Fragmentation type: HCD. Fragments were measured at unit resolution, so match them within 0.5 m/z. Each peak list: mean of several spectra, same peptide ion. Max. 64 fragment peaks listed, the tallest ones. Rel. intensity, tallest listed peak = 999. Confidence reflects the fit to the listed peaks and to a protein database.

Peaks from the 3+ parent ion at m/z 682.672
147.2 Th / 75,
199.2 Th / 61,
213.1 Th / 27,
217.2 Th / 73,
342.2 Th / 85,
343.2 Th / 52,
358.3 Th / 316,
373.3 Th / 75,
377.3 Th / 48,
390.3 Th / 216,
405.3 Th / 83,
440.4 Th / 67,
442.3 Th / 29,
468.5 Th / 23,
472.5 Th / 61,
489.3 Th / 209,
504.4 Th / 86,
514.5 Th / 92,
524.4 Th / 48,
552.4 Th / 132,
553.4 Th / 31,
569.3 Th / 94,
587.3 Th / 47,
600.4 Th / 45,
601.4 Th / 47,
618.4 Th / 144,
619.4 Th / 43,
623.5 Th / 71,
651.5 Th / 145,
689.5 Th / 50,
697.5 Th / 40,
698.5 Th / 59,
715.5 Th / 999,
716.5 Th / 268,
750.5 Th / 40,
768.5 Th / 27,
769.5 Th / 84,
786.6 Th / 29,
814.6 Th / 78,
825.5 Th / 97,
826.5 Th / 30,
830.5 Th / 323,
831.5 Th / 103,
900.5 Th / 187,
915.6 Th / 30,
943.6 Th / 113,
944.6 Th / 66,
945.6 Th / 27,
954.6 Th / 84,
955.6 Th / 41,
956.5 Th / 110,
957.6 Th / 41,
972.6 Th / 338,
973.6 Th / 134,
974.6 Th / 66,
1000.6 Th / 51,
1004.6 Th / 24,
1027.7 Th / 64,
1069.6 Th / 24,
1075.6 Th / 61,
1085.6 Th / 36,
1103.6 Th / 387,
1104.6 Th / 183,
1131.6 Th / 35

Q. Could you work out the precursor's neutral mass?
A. The value is 2044.994 Da, the product of (m/z − 1.00728) and 3.

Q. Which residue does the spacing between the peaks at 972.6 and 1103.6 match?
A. The gap amounts to 131.0; the matching residue is methionine (M) at residue mass 131.0.

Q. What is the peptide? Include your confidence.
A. FPGLHVYTGMIDPEVNEK (prob. 99%)

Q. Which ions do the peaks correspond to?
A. 147.2: y1; 217.2: a2; 358.3: y6^2+; 373.3: y3-17; 390.3: y3; 489.3: y4; 524.4: a5; 552.4: b5 or b10^2+; 618.4: y5; 619.4: y5 isotope; 623.5: a6; 651.5: b6; 697.5: y6-18; 715.5: y6; 716.5: y6 isotope; 814.6: b7; 830.5: y7; 831.5: y7 isotope; 915.6: b8; 943.6: y8; 944.6: y8 isotope; 954.6: b9-18; 955.6: b9-18 isotope; 972.6: b9; 973.6: b9 isotope; 1085.6: b10-18; 1103.6: b10; 1104.6: b10 isotope; 1131.6: y10

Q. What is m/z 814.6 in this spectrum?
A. That peak, m/z 814.6, is b7: the first 7 residues (FPGLHVY), charge 1+.

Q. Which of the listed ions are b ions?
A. b6, b7, b8, b9 and b10.

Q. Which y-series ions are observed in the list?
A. y1, y3, y4, y5, y6, y7, y8 and y10.